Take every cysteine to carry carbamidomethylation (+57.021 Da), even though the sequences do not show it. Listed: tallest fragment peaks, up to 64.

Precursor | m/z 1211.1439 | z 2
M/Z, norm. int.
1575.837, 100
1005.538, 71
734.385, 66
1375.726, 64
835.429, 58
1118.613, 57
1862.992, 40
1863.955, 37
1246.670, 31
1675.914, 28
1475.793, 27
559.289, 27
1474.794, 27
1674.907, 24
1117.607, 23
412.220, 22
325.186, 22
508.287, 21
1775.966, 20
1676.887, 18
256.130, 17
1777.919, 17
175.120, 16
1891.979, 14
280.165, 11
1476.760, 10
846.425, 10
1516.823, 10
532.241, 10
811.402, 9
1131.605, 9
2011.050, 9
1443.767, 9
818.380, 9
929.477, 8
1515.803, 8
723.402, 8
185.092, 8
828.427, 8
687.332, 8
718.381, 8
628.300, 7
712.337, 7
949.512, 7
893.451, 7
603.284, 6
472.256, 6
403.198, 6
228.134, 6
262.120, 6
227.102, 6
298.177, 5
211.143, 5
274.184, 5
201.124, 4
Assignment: SPLNFSTVTVEQLGITPESFVR, probability 0.99
Modifications: none
Formula: C109H173N27O35
Monoisotopic mass: 2420.2587 Da
Error: +6.0 ppm
Backbone bonds with an ion: 17 of 21
Protein's organism: Homo sapiens
Neutral mass: 2420.273 Da
Residues the ladder does not order: S1-P2, G14-I15, P17-E18, S19-F20
Marked peaks: 175.120 y(1); 185.092 b(2); 201.124 internal-TV; 211.143 internal-PL; 227.102 internal-PE; 228.134 internal-LN; 262.120 internal-NF; 274.184 y(2); 280.165 b(3)-H2O; 298.177 b(3); 325.186 internal-PLN; 412.220 b(4); 472.256 internal-PLNF; 508.287 y(4); 559.289 b(5); 628.300 b(6)-H2O; 734.385 y(6); 828.427 b(8)-H2O; 835.429 y(7); 846.425 b(8); 929.477 b(9)-H2O; 1005.538 y(9); 1118.613 y(10); 1246.670 y(11); 1375.726 y(12); 1474.794 y(13); 1475.793 y(13) 13C; 1575.837 y(14); 1674.907 y(15); 1675.914 y(15) 13C; 1775.966 y(16); 1862.992 y(17)

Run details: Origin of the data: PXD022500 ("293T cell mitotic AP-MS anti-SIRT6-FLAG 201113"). The biological source of the sample is Homo sapiens. Conditions of this sample: strain: HEK293T; material: cells; treatment: paclitaxel (mitotic arrest); time: mitosis; medium: DMEM with 10% fetal bovine serum; extract: anti-FLAG immunoprecipitation, in-gel digest. Peptides were produced with trypsin as the protease. Instrument: Q Exactive HF (fragmentation by HCD).